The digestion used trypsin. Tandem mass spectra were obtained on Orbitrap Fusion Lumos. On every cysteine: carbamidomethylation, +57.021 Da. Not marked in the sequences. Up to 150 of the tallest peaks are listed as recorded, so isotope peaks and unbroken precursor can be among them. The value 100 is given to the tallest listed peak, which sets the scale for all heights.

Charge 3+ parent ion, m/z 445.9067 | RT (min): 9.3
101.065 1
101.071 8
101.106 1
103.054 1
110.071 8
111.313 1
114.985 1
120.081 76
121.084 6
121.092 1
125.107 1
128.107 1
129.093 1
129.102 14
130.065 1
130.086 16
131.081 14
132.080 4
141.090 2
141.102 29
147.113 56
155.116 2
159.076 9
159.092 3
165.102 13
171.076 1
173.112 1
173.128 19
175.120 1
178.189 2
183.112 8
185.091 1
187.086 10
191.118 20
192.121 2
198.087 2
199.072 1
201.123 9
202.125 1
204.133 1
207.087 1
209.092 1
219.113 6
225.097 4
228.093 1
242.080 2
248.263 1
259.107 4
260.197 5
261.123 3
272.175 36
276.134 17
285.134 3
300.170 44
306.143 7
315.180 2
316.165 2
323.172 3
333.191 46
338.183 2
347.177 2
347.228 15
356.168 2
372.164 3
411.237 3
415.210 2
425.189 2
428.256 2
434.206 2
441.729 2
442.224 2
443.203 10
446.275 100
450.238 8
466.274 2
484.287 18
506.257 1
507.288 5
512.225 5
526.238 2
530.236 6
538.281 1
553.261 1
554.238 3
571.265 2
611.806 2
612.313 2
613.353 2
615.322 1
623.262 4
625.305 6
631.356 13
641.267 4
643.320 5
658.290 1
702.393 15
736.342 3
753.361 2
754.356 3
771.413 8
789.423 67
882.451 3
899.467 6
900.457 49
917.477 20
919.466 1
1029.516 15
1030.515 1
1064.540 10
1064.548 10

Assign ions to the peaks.
147.113 y1 +K, 260.197 y2 +I, 347.228 y3 +S, 484.287 y4 +H, 631.356 y5 +F, 702.393 y6 +A, 789.423 y7 +S, 917.477 y8 +Q, 1064.548 y9 +F, 201.123 b2 +IS, 129.102 y1-H2O, 130.086 y1-NH3, 466.274 y4-H2O, 771.413 y7-H2O, 899.467 y8-H2O, 900.457 y8-NH3, 450.238 y8-H2O++, 183.112 b2-H2O, 173.128 a2, 131.081 SA-CO internal, 159.076 SA internal, 191.118 AF-CO internal, 207.087 HS-H2O internal, 219.113 AF internal, 225.097 HS internal, 276.134 FQ internal, 285.134 FH internal, 306.143 SAF internal, 338.183 HSI internal, 372.164 FHS internal, 434.206 SAFQ internal, 443.203 SAFH internal, 101.071 Q immonium, 101.106 K immonium, 110.071 H immonium, 120.081 F immonium, 121.084 F immonium 13C, 192.121 AF-CO internal 13C, 202.125 b2 13C

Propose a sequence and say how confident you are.
ISAFQSAFHSIK, probability 0.99

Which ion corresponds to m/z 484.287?
m/z 484.287: y4, the last 4 residues (HSIK), charge 1+.

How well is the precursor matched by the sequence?
The mass error is 0.0 ppm, as the calculated m/z is 445.9067.